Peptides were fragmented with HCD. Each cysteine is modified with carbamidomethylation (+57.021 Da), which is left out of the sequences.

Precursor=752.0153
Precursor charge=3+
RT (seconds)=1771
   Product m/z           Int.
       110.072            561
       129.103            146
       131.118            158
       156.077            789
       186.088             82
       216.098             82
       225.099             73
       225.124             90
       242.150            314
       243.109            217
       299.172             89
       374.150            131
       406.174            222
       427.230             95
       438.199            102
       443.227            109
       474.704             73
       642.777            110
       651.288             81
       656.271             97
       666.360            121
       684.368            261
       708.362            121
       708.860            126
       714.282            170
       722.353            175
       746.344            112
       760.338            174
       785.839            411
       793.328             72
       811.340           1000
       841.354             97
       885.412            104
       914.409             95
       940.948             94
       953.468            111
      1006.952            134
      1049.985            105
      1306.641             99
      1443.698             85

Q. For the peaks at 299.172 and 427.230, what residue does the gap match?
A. Measured gap 128.058 versus residue mass 128.059: a match to glutamine (Q).

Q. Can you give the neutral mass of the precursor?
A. 2253.024 Da, found by subtracting 1.00728 from the m/z and multiplying the difference by 3.

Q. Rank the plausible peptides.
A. LQGQKEPGDQGPAHPPGADMSH
Confidence: very strong, 99%
Other contenders: none

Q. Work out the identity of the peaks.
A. imm(H) at 110.072; y1 at 156.077; QG internal at 186.088; y2-18 at 225.099; b2-17 at 225.124; b2 at 242.150; y2 at 243.109; b3 at 299.172; y3 at 374.150; y8(2+) at 406.174; b4 at 427.230; PPGAD internal at 438.199; GQKE internal at 443.227; y9(2+) at 474.704; y13-17(2+) at 642.777; y13(2+) at 651.288; b6-18 at 666.360; b6 at 684.368; y7 at 714.282; b14(2+) at 722.353; p-17(3+) at 746.344; y16(2+) at 785.839; y8-18 at 793.328; y8 at 811.340; y17-18(2+) at 841.354; y18(2+) at 914.409; b19(2+) at 940.948; b9 at 953.468; y20(2+) at 1006.952; b21(2+) at 1049.985; b13 at 1306.641; b14 at 1443.698